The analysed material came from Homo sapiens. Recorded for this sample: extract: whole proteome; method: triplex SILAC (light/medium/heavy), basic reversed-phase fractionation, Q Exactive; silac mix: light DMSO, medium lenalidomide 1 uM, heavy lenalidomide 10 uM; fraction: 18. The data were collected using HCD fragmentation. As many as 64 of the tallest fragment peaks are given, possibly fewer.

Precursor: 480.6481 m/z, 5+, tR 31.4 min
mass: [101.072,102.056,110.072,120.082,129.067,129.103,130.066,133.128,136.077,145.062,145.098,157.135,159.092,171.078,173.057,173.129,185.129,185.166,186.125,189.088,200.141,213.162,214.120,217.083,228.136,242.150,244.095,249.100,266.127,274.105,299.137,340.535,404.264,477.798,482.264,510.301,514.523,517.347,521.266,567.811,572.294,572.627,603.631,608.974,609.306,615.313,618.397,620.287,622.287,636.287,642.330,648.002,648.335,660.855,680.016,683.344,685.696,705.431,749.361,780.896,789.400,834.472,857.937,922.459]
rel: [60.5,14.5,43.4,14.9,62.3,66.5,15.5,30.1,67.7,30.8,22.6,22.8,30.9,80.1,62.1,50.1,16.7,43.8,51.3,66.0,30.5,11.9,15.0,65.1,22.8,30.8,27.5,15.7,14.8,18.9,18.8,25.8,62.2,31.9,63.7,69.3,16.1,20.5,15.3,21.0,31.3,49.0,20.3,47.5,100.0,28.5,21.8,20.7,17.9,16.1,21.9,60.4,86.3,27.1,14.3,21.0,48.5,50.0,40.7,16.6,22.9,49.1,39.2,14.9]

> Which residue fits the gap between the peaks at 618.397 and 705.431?
Here the gap is 87.034, a match for serine (S) with its residue mass of 87.032.

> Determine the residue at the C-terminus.
Lysine [K].

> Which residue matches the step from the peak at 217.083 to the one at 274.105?
With a residue mass of 57.021, glycine (G) matches the gap of 57.022.

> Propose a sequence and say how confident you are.
TDGALVQHQEWDGKESTITRK
Confidence: 99%

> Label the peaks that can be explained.
101.072 imm Q | 102.056 imm E | 110.072 imm H | 129.103 y1-H2O | 159.092 imm W | 189.088 a2 | 217.083 b2 | 242.150 int. GAL | 244.095 int. DGA | 274.105 b3 | 340.535 y9^3 | 404.264 y3 | 510.301 y9^2 | 517.347 y4 | 567.811 y10^2 | 572.294 y14^3 | 572.627 y14^3 iso1 | 618.397 y5 | 648.002 y16^3 | 648.335 y16^3 iso1 | 660.855 y11^2 | 685.696 y17^3 | 705.431 y6 | 780.896 y13-NH3^2 | 789.400 y13^2 | 834.472 y7 | 857.937 y14^2